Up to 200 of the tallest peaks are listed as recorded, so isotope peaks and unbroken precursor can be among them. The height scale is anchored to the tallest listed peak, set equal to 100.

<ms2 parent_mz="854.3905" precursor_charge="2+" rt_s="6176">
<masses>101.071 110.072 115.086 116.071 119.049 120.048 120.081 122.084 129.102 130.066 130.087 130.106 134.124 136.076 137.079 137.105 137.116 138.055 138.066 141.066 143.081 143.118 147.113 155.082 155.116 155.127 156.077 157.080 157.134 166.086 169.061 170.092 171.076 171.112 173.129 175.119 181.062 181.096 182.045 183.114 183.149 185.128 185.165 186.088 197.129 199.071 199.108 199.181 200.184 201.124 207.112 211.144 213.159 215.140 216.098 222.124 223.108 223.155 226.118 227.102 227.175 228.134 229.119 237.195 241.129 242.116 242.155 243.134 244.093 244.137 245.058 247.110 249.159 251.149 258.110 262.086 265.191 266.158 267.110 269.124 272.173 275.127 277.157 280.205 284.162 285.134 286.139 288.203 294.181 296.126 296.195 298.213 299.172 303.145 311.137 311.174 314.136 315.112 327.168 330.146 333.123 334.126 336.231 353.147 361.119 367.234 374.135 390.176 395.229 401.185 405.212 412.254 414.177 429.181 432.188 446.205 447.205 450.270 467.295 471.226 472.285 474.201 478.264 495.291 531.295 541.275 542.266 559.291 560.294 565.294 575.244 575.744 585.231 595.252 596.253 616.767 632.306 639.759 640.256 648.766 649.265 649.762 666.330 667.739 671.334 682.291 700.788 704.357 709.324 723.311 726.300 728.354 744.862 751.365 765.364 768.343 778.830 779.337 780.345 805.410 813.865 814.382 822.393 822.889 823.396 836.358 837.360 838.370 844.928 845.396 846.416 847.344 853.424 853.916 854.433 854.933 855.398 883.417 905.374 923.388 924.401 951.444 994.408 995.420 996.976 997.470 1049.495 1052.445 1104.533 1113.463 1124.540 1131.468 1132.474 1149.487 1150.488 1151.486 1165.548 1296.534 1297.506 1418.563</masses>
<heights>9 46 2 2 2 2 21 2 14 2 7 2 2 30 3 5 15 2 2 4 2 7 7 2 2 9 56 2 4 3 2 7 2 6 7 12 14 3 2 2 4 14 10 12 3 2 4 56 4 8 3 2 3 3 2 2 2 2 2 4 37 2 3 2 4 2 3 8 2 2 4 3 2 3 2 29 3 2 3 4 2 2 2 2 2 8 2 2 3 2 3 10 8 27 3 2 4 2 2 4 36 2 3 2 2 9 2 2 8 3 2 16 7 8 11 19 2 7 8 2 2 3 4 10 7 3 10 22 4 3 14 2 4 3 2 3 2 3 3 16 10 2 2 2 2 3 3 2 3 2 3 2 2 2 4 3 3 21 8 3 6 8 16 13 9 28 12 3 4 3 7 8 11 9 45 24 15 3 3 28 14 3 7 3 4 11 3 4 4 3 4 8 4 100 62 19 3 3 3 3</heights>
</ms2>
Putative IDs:
1) LIANM(+15.99)PESGPSYEFH	0.99
Mods: oxidation on M5; Chemical formula: C76H110N18O25S; Mass error: +3.2 ppm; Protein: ERO1-like protein alpha (ERO1A, Q96HE7); Location: 420-434; Taxon: Homo sapiens; Precursor neutral mass: 1706.766 Da; Order not shown by the fragments: P6-E7, P10-S11
Peak labels: 156.077: y1; 303.145: y2; 432.188: y3; 595.252: y4; 779.337: y6; 836.358: y7; 923.388: y8; 1149.487: y10; 575.244: y10^2+; 648.766: y11^2+; 227.175: b2; 298.213: b3; 412.254: b4; 559.291: b5; 138.066: y1-H2O; 285.134: y2-H2O; 414.177: y3-H2O; 905.374: y8-H2O; 1131.468: y10-H2O; 616.767: y11-CH4SO^2+; 639.759: y11-H2O^2+; 280.205: b3-H2O; 395.229: b4-NH3; 495.291: b5-CH4SO; 541.275: b5-H2O; 542.266: b5-NH3; 199.181: a2; 531.295: a5; 822.393: precursor-CH4SO^2+; 155.082: internal GP; 157.134: internal IA-CO; 185.128: internal IA; 186.088: internal AN; 199.108: internal PE-CO; 227.102: internal PE; 242.116: internal SGP; 262.086: internal NM(+15.99); 296.126: internal PES-H2O; 299.172: internal IAN; 314.136: internal PES; 333.123: internal ANM(+15.99); 374.135: internal M(+15.99)PE; 446.205: internal IANM(+15.99); 110.072: imm H; 120.081: imm F; 136.076: imm Y; 137.079: imm Y 13C; 157.080: y1 13C; 200.184: a2 13C; 286.139: y2-H2O 13C; 334.126: internal ANM(+15.99) 13C; 447.205: internal IANM(+15.99) 13C; 560.294: b5 13C; 575.744: y10^2+ 13C; 596.253: y4 13C; 640.256: y11-H2O^2+ 13C; 649.265: y11^2+ 13C; 649.762: y11^2+ 13C2; 780.345: y6 13C; 822.889: precursor-CH4SO^2+ 13C; 823.396: precursor-CH4SO^2+ 13C2; 837.360: y7 13C; 838.370: y7 13C2; 1132.474: y10-H2O 13C; 1150.488: y10 13C; 1151.486: y10 13C2

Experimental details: Organism(s): Homo sapiens. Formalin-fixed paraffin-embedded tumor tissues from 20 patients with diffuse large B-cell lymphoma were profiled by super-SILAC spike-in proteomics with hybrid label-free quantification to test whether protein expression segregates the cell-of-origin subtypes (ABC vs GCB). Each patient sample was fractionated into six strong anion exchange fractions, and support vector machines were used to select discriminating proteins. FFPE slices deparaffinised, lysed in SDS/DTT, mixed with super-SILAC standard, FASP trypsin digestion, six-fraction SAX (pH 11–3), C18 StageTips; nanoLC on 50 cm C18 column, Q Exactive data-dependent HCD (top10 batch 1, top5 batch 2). Experimental condition: material: formalin-fixed paraffin-embedded tumor tissue; clinical group: diffuse large B-cell lymphoma; mixed: patient tumor and super-SILAC cell line standard; extract: tryptic peptides, strong anion exchange fractionation. Precursor fragmentation: HCD.